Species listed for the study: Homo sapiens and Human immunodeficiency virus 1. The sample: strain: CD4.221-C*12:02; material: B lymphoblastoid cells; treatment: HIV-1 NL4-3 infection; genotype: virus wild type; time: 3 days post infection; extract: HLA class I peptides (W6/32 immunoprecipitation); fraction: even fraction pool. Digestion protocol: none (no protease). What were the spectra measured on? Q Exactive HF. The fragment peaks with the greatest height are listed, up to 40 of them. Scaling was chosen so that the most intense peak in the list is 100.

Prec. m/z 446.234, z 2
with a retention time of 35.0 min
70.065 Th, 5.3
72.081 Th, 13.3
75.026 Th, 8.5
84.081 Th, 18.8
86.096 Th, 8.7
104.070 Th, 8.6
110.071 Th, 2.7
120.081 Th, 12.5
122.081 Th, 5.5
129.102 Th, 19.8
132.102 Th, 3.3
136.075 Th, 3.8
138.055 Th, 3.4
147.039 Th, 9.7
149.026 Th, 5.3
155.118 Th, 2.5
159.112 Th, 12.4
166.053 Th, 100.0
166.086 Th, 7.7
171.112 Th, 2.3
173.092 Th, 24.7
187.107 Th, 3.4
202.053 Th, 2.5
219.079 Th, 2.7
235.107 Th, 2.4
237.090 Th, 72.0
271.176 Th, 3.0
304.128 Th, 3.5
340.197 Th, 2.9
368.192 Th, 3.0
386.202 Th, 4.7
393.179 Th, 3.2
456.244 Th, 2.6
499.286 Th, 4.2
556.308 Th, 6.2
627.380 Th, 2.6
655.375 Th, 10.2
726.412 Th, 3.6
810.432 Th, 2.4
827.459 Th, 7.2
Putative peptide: KAADIGVAM(+15.99)
Estimated probability: 0.99
Other contenders: none close
Modified residues: oxidation on M9
Chemical formula: C37H66N10O13S
Calculated mass: 890.4532 Da
Matched intensity: 67%
Bonds covered: 6 of 8
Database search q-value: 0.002
Protein match: Calcium-transporting ATPase type 2C member 1 (ATP2C1, P98194)
Position in protein: 653-661
Taxon: Homo sapiens
Order taken from the database: K1-A3
Labelled peaks: [(72.081, "immonium V"), (84.081, "immonium K-NH3"), (86.096, "immonium L/I"), (166.053, "y1"), (171.112, "internal IG"), (173.092, "y2-CH4SO"), (219.079, "y2-H2O"), (237.090, "y2"), (271.176, "b3"), (368.192, "b4-H2O"), (386.202, "b4"), (393.179, "y4"), (499.286, "b5"), (556.308, "b6"), (627.380, "a7"), (655.375, "b7"), (726.412, "b8")]